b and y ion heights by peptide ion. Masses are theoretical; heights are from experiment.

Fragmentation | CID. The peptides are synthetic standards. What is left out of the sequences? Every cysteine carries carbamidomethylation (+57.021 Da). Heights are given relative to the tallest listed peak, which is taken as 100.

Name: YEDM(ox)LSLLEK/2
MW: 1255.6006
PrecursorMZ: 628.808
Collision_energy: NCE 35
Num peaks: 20
276.155 7 y2
293.113 26 b2
295.181 1 y5++
389.239 12 y3
408.140 8 b3
425.241 1 y7++
482.755 6 y8++
502.324 11 y4
547.276 2 y9++
555.176 7 b4
589.356 37 y5
668.260 9 b5
702.440 16 y6
755.292 3 b6
849.475 11 y7
868.376 4 b7
964.502 100 y8
981.460 6 b8
1093.545 8 y9
1110.502 6 b9

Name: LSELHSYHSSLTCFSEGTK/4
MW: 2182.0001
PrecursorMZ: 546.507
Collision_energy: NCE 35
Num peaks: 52
201.123 3 b2
248.160 2 y2
261.132 8 y5++
290.658 1 b5++
305.182 12 y3
323.159 1 b8+++
330.166 1 b3
334.666 18 y6++
352.170 2 b9+++
381.181 3 b10+++
414.681 25 y7++
415.706 8 b7++
418.875 3 b11+++
434.225 20 y4
443.250 7 b4
451.875 3 y12+++
452.558 49 b12+++
465.205 13 y8++
484.235 8 b8++
505.901 17 b13+++
506.229 17 y13+++
521.257 100 y5
527.751 62 b9++
554.924 6 b14+++
571.267 4 b10++
580.309 6 b5
580.926 3 y15+++
583.935 26 b15+++
608.779 3 y11++
618.621 9 y16+++
626.949 8 b16+++
627.809 38 b11++
661.635 13 y17+++
667.341 3 b6
668.325 92 y6
677.309 12 y12++
678.333 64 b12++
679.639 25 b18+++
690.646 6 y18+++
758.348 94 b13++
758.840 94 y13++
802.357 2 y14++
828.356 19 y7
830.404 2 b7
831.883 22 b14++
875.399 3 b15++
927.428 1 y16++
929.403 1 y8
967.463 1 b8
968.431 2 b17++
1254.611 1 b11
1355.659 1 b12

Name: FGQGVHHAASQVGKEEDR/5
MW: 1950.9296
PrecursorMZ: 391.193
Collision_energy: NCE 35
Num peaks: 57
145.577 1 y2++
175.119 4 y1
205.097 2 b2
210.098 1 y3++
226.114 1 y5+++
245.121 1 y6+++
255.126 1 b7+++
274.619 1 y4++
278.143 6 y7+++
278.805 3 b8+++
290.146 3 y2
302.484 20 b9+++
313.656 1 b6++
320.830 3 y8+++
331.495 22 b10+++
333.156 1 b3
338.667 11 y5++
349.840 13 y9+++
367.177 85 y6++
373.519 3 y10+++
374.181 19 b11+++
382.185 10 b7++
407.204 2 b12+++
416.712 100 y7++
417.704 25 b8++
419.188 4 y3
426.211 1 b13+++
442.885 5 y12+++
453.222 28 b9++
468.909 1 b14+++
480.741 6 y8++
488.571 5 y13+++
489.246 6 b5
496.738 18 b10++
524.257 13 y9++
540.601 3 y15+++
548.231 4 y4
554.938 1 b16+++
559.775 1 y10++
560.768 39 b11++
583.287 1 y16+++
593.280 1 b17+++
595.294 1 y11++
602.294 1 y17+++
610.302 1 b12++
626.305 1 b6
638.813 1 b13++
663.823 1 y12++
676.326 1 y5
732.353 1 y13++
733.348 1 y6
763.363 1 b7
810.398 1 y15++
832.416 1 y7
874.427 1 y16++
905.438 1 b9
992.470 1 b10